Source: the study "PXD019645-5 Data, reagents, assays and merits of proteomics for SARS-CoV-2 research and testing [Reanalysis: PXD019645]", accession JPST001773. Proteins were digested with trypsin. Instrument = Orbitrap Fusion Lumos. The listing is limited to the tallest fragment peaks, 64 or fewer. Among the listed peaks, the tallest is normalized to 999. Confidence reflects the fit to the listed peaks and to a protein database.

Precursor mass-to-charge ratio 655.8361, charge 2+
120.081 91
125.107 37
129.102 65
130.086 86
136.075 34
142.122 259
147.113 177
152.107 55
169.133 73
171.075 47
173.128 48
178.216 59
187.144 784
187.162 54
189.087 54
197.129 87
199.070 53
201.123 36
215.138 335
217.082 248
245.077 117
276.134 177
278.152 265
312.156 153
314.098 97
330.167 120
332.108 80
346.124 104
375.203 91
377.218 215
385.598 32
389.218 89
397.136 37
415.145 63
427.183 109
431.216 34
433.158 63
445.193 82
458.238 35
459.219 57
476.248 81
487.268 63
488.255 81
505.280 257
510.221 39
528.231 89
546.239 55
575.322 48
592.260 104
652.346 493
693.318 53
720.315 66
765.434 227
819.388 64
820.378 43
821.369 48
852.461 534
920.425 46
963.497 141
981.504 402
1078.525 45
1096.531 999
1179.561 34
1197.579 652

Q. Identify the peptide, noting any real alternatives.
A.
1. ITDESLFQVMK, firm

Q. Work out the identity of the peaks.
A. y1 147.113; y2 278.152; y3 377.218; y4 505.280; y5 652.346; y6 765.434; y7 852.461; y8 981.504; y9 1096.531; y10 1197.579; b2 215.138; b3 330.167; b5 546.239; y1-H2O 129.102; y1-NH3 130.086; y4-H2O 487.268; y4-NH3 488.255; y8-H2O 963.497; y9-H2O 1078.525; y10-H2O 1179.561; b2-H2O 197.129; b3-H2O 312.156; b5-H2O 528.231; a2 187.144; internal SL-CO 173.128; internal TD-CO 189.087; internal TD-H2O 199.070; internal SL 201.123; internal TD 217.082; internal DE 245.077; internal FQ 276.134; internal DES-H2O 314.098; internal DES 332.108; internal TDE 346.124; internal FQV 375.203; internal LFQ 389.218; internal TDES 433.158; internal DESL 445.193; internal SLFQ 476.248; Imm-F 120.081